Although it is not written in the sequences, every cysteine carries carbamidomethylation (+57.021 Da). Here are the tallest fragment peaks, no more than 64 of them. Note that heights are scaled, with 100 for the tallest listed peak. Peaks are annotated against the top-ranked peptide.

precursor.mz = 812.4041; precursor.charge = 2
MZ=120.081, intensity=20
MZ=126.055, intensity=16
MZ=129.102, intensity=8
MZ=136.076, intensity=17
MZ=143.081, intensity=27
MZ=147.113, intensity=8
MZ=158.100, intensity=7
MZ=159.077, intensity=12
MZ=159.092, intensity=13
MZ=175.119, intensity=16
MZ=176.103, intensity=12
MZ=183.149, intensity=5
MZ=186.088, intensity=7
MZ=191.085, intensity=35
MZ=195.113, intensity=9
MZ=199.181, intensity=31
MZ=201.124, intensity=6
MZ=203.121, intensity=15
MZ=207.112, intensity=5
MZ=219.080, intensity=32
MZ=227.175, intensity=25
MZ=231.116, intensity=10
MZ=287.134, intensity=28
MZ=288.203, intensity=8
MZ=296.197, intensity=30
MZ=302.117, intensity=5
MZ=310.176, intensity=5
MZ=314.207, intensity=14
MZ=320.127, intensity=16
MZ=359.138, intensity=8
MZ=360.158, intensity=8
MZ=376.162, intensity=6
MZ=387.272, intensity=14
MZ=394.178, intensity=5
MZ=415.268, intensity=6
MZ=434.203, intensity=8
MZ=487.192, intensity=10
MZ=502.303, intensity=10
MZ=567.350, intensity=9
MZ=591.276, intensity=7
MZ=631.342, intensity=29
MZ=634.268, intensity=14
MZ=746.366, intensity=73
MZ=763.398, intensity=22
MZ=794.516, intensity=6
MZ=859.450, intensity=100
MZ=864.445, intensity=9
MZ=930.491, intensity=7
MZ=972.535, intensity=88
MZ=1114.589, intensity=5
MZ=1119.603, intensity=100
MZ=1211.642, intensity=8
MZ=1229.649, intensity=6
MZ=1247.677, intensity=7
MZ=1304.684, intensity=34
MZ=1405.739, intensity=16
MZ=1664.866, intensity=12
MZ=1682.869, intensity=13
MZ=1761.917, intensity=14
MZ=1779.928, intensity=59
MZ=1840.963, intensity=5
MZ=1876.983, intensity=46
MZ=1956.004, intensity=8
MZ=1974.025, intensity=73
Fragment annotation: 1119.603 y9, 859.450 y7, 972.535 y8, 746.366 y6, 191.085 a2, 1304.684 y11, 219.080 b2, 199.181 int(LI-CO), 631.342 y5, 287.134 int(TGQ), 227.175 int(LI), 120.081 imm(F), 175.119 y1, 320.127 b3, 1405.739 y12, 634.268 b6-H2O, 387.272 y3, 159.077 int(TG), 487.192 b5-H2O, 502.303 y4, 288.203 y2, 359.138 b4-H2O, 434.203 int(TGQF), 186.088 int(GQ), 1247.677 y10, 1229.649 y10-H2O, 302.117 b3-H2O
Call: SMTGQFLIDEDVLR, 99%
Explained intensity: 58%
Bond coverage: 12 of 13
Taxon: Nematostella vectensis
Order taken from the database: S1-M2

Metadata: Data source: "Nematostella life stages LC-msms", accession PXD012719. organism=Nematostella vectensis. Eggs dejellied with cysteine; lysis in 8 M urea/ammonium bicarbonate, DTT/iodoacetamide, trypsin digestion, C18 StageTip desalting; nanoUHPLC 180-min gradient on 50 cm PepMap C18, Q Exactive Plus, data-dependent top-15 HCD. Cleavage enzyme: trypsin. Where isotope peaks gave a fragment's charge, it was converted to its singly charged m/z.